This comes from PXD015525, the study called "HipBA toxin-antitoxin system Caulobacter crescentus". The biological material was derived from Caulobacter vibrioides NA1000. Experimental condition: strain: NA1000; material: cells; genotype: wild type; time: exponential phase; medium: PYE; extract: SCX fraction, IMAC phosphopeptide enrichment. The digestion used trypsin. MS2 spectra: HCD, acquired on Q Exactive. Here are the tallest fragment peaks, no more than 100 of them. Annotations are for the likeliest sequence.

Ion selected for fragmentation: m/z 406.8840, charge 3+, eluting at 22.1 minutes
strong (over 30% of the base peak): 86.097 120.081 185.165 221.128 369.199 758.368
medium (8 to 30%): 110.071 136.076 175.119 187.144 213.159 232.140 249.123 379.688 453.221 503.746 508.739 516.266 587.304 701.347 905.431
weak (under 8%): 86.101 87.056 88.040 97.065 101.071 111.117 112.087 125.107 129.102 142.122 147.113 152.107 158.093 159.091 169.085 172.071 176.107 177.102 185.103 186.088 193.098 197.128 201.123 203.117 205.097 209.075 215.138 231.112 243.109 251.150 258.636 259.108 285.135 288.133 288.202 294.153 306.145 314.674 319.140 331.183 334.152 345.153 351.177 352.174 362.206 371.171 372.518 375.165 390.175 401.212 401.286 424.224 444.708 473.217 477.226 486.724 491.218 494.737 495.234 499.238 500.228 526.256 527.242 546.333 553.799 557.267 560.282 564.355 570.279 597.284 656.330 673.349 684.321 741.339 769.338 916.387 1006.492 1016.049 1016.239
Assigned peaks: 175.12 [y1], 232.14 [y2], 369.20 [y3], 185.10 [y3++], 516.27 [y4], 258.64 [y4++], 587.30 [y5], 294.15 [y5++], 701.35 [y6], 351.18 [y6++], 758.37 [y7], 379.69 [y7++], 905.43 [y8], 453.22 [y8++], 1006.49 [y9], 503.75 [y9++], 560.28 [y10++], 213.16 [b2], 158.09 [y1-NH3], 352.17 [y3-NH3], 499.24 [y4-NH3], 570.28 [y5-NH3], 684.32 [y6-NH3], 741.34 [y7-NH3], 371.17 [y7-NH3++], 444.71 [y8-NH3++], 494.74 [y9-H2O++], 495.23 [y9-NH3++], 185.17 [a2], 401.21 [p-NH3+++], 172.07 [int GN], 177.10 [int FG-CO], 186.09 [int NA], 187.14 [int LT-CO], 197.13 [int LT-H2O], 205.10 [int FG], 215.14 [int LT], 221.13 [int TF-CO], 231.11 [int TF-H2O], 243.11 [int GNA], 249.12 [int TF], 285.14 [int FH], 288.13 [int TFG-H2O], 306.15 [int TFG], 319.14 [int FGN], 362.21 [int LTF], 390.18 [int FGNA], 86.10 [Imm-L/I], 87.06 [Imm-N], 110.07 [Imm-H], 112.09 [Imm-R-NH3], 120.08 [Imm-F]
ID: VLTFGNAFHGR - high, 99%
PTMs: none
Elemental formula: C56H83N17O14
Calculated mass: 1217.6305 Da
Precursor mass error: -0.3 ppm
Share of listed intensity explained: 86%
Organism: Caulobacter vibrioides
Order not shown by the fragments: none